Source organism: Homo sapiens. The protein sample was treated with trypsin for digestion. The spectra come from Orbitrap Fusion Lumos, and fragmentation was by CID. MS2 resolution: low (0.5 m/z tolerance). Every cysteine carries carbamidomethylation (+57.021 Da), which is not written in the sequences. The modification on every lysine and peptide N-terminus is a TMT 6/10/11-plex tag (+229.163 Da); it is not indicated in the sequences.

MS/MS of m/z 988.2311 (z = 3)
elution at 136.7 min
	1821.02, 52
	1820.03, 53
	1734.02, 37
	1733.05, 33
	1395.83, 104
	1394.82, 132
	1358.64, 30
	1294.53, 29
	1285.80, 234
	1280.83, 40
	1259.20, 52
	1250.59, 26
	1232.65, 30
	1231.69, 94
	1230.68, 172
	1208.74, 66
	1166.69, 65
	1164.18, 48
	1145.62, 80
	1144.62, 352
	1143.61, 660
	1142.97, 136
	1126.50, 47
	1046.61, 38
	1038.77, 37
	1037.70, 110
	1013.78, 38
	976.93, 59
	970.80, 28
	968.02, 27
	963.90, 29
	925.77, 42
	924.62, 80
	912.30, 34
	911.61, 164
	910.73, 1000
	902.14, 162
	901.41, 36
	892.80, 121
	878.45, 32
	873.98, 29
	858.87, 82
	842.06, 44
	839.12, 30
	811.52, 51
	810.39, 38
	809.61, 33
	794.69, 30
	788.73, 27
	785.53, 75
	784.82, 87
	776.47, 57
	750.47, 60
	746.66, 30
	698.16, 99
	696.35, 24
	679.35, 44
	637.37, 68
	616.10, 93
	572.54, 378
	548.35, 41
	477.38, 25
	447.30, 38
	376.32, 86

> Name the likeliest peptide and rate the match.
QLQVLLLENNPLQSPPAQICTK [0.99]

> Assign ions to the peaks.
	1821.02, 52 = b14 13C
	1820.03, 53 = b14
	1734.02, 37 = b13 13C
	1733.05, 33 = b13
	1395.83, 104 = b10 13C
	1394.82, 132 = b10
	1358.64, 30 = y10
	1294.53, 29 = ?
	1285.80, 234 = ?
	1280.83, 40 = b9
	1259.20, 52 = ?
	1250.59, 26 = ?
	1232.65, 30 = ?
	1231.69, 94 = y9 13C
	1230.68, 172 = y9
	1208.74, 66 = ?
	1166.69, 65 = b8
	1164.18, 48 = ?
	1145.62, 80 = ?
	1144.62, 352 = y8 13C
	1143.61, 660 = y8
	1142.97, 136 = ?
	1126.50, 47 = ?
	1046.61, 38 = y7
	1038.77, 37 = b7 13C
	1037.70, 110 = b7
	1013.78, 38 = ?
	976.93, 59 = ?
	970.80, 28 = ?
	968.02, 27 = ?
	963.90, 29 = ?
	925.77, 42 = b6 13C
	924.62, 80 = b6
	912.30, 34 = ?
	911.61, 164 = ?
	910.73, 1000 = b14++
	902.14, 162 = ?
	901.41, 36 = ?
	892.80, 121 = ?
	878.45, 32 = y5
	873.98, 29 = ?
	858.87, 82 = ?
	842.06, 44 = y13++
	839.12, 30 = ?
	811.52, 51 = b5
	810.39, 38 = ?
	809.61, 33 = ?
	794.69, 30 = ?
	788.73, 27 = ?
	785.53, 75 = ?
	784.82, 87 = y12++
	776.47, 57 = ?
	750.47, 60 = y4
	746.66, 30 = b11++
	698.16, 99 = b10++
	696.35, 24 = ?
	679.35, 44 = ?
	637.37, 68 = y3
	616.10, 93 = y9++
	572.54, 378 = y8++
	548.35, 41 = ?
	477.38, 25 = y2
	447.30, 38 = ?
	376.32, 86 = y1

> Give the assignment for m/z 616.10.
m/z 616.10 is labelled y9++, which refers to the last 9 residues (SPPAQICTK), charge 2+.

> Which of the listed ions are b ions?
b5, b6, b7, b8, b9, b10, b11, b13 and b14.

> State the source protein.
Leucine-rich repeat and calponin homology domain-containing protein 1 (LRCH1, Q9Y2L9), residues 257 to 278.